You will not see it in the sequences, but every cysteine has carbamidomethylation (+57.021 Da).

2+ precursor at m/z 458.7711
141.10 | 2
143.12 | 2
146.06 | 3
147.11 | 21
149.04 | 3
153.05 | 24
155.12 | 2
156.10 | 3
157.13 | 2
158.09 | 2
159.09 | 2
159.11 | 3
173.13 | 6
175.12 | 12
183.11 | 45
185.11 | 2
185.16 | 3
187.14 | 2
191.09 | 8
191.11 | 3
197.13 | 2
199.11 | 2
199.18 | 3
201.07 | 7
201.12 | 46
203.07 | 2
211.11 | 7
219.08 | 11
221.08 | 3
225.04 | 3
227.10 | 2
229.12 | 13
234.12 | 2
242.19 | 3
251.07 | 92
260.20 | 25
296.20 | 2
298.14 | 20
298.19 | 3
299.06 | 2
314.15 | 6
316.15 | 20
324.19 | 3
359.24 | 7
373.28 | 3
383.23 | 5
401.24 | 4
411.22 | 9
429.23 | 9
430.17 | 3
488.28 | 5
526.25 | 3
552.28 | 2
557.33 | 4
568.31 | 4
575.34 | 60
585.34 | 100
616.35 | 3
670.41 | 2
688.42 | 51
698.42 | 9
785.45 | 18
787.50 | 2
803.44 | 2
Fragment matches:
147.11 → y1
201.12 → a2
211.11 → b2-H2O
229.12 → b2
242.19 → y2-H2O
260.20 → y2
298.14 → internal IDS-H2O
316.15 → internal IDS
324.19 → b3-H2O
373.28 → y3
429.23 → internal IDSI
526.25 → b5-H2O
557.33 → y5-H2O
575.34 → y5
670.41 → y6-H2O
688.42 → y6
787.50 → y7
Leading candidate: EVIDSIIK
Estimated probability: 98%
Competing matches: -
Elemental formula: C41H73N9O14
Calculated monoisotopic mass: 915.5277 Da
Explained intensity: 40%
Bonds covered: 6 of 7
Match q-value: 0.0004
Taxon: Homo sapiens
Looks chimeric with: MSIPEALR/2 at m/z 458.75, with y1 175.12, b2 219.08, y3 359.24, y4 488.28, y5 585.34, y6 698.42, y7 785.45

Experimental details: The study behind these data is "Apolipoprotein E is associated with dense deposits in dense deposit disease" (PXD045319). The sample was sourced from Homo sapiens. Sample conditions: material: laser-microdissected glomeruli (FFPE kidney biopsy); clinical group: dense deposit disease. Proteins were subjected to digestion with trypsin.